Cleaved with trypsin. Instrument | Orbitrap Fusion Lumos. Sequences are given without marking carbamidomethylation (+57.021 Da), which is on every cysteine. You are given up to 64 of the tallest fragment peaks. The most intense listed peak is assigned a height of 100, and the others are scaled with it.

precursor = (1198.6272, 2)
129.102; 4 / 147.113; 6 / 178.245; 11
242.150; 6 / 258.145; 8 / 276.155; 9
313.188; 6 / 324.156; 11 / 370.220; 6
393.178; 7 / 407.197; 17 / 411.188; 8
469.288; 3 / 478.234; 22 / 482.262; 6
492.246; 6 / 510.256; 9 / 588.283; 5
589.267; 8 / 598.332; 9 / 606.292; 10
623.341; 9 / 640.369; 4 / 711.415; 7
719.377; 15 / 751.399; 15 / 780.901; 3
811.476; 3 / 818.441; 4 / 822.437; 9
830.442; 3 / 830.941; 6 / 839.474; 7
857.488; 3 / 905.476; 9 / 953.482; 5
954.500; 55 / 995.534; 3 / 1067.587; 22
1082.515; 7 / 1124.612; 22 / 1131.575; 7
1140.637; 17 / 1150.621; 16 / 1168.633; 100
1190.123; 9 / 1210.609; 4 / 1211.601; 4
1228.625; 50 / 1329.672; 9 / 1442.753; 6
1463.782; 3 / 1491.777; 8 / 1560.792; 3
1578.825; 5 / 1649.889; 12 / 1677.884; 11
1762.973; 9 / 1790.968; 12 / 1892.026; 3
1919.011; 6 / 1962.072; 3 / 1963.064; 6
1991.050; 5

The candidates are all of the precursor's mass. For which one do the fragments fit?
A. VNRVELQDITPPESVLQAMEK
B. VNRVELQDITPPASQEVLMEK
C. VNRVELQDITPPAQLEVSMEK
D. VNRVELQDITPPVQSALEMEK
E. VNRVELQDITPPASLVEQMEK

VNRVELQDITPPESVLQAMEK, option A.

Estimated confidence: very high
Fragment matches:
ion	m/z
y1-18	129.10
y1	147.11
int. LQ	242.15
y2-18	258.15
y2	276.16
int. LQA	313.19
int. PPE	324.16
b3	370.22
y3	407.20
int. PPES	411.19
b4	469.29
y4	478.23
int. PPESV	510.26
y5-18	588.28
y5-17	589.27
b5	598.33
y5	606.29
int. PPESVL	623.34
b6	711.42
y6	719.38
b14-18(2+)	780.90
a7	811.48
y7	818.44
b15-18(2+)	830.44
b15-18(2+) iso1	830.94
b7	839.47
y8	905.48
b8	954.50
b18(2+)	995.53
b9	1067.59
y10	1131.58
a10	1140.64
b10-18	1150.62
b10	1168.63
parent-17(2+)	1190.12
y11-18	1210.61
y11-17	1211.60
y11	1228.63
y12	1329.67
y13	1442.75
a13	1463.78
b13	1491.78
b14-18	1560.79
b14	1578.83
a15	1649.89
b15	1677.88
a16	1762.97
b16	1790.97
b17	1919.01